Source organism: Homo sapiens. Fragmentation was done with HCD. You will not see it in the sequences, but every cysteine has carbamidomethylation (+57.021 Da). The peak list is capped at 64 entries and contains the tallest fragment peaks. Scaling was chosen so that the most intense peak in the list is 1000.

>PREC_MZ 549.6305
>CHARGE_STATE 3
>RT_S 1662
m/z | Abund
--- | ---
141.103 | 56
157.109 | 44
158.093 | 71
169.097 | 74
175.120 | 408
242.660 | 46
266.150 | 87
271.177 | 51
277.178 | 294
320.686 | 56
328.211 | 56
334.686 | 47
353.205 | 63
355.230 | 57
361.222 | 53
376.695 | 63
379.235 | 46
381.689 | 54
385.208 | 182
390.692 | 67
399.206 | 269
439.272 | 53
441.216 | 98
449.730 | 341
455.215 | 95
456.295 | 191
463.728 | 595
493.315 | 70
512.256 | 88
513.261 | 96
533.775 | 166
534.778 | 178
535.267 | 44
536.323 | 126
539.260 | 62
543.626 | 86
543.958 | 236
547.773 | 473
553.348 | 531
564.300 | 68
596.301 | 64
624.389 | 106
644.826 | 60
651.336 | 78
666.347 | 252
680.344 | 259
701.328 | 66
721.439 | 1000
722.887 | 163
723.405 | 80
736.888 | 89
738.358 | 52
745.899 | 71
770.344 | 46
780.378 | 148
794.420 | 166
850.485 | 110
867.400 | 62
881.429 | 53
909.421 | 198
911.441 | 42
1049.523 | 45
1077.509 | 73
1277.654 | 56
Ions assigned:
- y1 +R, 175.120
- y4 +PAL, 456.295
- y5 +P, 553.348
- y5++, 277.178
- y6 +A, 624.389
- y7 +P, 721.439
- y7++, 361.222
- y8 +E, 850.485
- y12, 1277.654
- y14++ +GR, 745.899
- b6++, 334.686
- b7++ +E, 399.206
- b8++ +E, 463.728
- b9++ +P, 512.256
- b10++ +A, 547.773
- b11++ +P, 596.301
- b12++ +P, 644.826
- b13++ +A, 680.344
- b14++ +L, 736.888
- y1-H2O, 157.109
- y1-NH3, 158.093
- y2-NH3, 271.177
- y4-NH3, 439.272
- y5-NH3, 536.323
- y10-NH3, 1049.523
- b3-NH3, 353.205
- b5-NH3, 564.300
- b6-NH3, 651.336
- b7-NH3, 780.378
- b7-NH3++, 390.692
- b8-NH3, 909.421
- b8-NH3++, 455.215
- b10-NH3, 1077.509
- b10-NH3++, 539.260
- precursor-H2O+++, 543.626
- precursor-NH3+++, 543.958
- internal-PA-CO, 141.103
- internal-PA, 169.097
- internal-PAP, 266.150
- internal-PPAL, 379.235
Best hit: RGRPNSEEPAPPALR
Certainty: firm
Mods: none | Error: +2.9 ppm | Share of listed intensity explained: 73% | Bond coverage: 11 of 14 | Source protein: Inhibitory synaptic factor 2A (INSYN2A, Q6ZSG2) | Position in protein: 232-246 | Species: Homo sapiens